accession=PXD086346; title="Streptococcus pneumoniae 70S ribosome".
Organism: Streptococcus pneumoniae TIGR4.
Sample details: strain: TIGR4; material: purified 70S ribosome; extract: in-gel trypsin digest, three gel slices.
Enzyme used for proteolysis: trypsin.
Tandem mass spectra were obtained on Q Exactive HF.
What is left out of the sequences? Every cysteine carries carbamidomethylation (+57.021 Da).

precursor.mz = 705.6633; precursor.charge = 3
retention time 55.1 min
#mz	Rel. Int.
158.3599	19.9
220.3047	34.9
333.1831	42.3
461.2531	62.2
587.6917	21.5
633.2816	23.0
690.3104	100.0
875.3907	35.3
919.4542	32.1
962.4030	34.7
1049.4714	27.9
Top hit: DKGYTPGSLFSSGQGGDQGTR (0.90)
Mods: none
Theoretical neutral mass: 2113.9665 Da
Precursor mass error: +0.8 ppm
Protein: Sugar ABC transporter, sugar-binding protein (SP_1683, A0A0H2URD1)
Residues: 199-219
Protein's organism: Streptococcus pneumoniae
Measured neutral mass: 2113.968 Da
Order not fixed by the main ion series: D1-L9, G13-Q14, G15-D17, G19-R21
Fragment assignments:
333.1831: y3+
461.2531: y4+
690.3104: y7+
875.3907: y9+
1049.4714: y11+
919.4542: b9+
962.4030: b20-NH3++